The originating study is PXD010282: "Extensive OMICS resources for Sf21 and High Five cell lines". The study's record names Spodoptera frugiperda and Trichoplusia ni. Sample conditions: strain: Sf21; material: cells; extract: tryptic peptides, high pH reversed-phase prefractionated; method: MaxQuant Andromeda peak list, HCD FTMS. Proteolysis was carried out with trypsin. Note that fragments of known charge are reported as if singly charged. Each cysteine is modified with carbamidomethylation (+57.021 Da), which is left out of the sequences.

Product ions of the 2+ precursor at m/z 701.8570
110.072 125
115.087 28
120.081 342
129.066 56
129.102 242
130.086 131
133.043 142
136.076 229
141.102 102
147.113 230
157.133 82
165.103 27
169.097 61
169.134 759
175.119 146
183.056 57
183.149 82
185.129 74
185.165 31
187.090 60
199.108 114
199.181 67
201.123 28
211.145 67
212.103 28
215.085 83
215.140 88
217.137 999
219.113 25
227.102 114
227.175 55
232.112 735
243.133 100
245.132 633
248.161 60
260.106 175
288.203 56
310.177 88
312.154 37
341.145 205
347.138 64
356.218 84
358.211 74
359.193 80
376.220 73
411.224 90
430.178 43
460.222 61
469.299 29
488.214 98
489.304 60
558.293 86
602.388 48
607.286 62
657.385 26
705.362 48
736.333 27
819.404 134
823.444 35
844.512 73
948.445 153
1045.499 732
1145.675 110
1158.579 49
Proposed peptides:
1. LMLPENFFTYK: very high
Modified residues: none
Theoretical neutral mass: 1401.7003 Da
Precursor mass error: -0.6 ppm
Precursor neutral mass: 1401.699 Da
Termini: one end was not made by the enzyme
Interpreted peaks:
immonium F 120.081
y(1)-H2O 129.102
y(1)-NH3 130.086
immonium Y 136.076
y(1) 147.113
int. LP-CO 183.149
int. PE-CO 199.108
int. LP 211.145
a(2) 217.137
int. PE 227.102
b(2) 245.132
y(2) 310.177
int. PEN 341.145
y(3) 411.224
int. PENF 488.214
y(4) 558.293
y(5) 705.362
int. PENFFT 736.333
y(6) 819.404
y(7) 948.445
y(8) 1045.499
y(9) 1158.579